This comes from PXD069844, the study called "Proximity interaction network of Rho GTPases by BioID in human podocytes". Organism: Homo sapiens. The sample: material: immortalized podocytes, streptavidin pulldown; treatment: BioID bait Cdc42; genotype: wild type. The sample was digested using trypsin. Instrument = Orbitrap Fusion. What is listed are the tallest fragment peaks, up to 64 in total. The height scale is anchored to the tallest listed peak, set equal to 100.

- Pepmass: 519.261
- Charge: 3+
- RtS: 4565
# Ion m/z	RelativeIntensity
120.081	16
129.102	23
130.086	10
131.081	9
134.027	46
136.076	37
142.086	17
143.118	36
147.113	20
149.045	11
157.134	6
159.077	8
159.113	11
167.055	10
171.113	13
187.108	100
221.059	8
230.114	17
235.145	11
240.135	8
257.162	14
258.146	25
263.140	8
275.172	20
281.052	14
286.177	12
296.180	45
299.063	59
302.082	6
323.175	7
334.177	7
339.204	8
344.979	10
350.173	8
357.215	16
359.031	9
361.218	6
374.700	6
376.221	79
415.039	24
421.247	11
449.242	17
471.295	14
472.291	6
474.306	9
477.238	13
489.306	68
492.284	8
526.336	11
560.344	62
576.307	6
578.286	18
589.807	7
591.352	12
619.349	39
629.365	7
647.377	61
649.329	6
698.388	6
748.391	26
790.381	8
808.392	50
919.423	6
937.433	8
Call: AVK[Carboxymethyl]YVEC[Carboxymethyl]SALTQK
How sure: 0.75
Could also be: none of these (confidence 0.25)
Observed mass: 1554.761 Da
Marked peaks:
y1-18	129.102
y1-17	130.086
int(SA-28)	131.081
Imm-Y	136.076
a2	143.118
y1	147.113
int(SA)	159.077
b2	171.113
int(TQ)	230.114
int(YV-28)	235.145
y2-18	257.162
y2-17	258.146
int(YV)	263.140
y2	275.172
int(VK[Carboxymethyl])	286.177
b3-18	339.204
int(K[Carboxymethyl]Y)	350.173
b3	357.215
b6^2	374.700
y3	376.221
int(VK[Carboxymethyl]Y)	449.242
y4-18	471.295
y4	489.306
y5	560.344
int(K[Carboxymethyl]YVE)	578.286
a5	591.352
b5	619.349
y6-18	629.365
y6	647.377
b6	748.391
y7-18	790.381
y7	808.392
y8-18	919.423
y8	937.433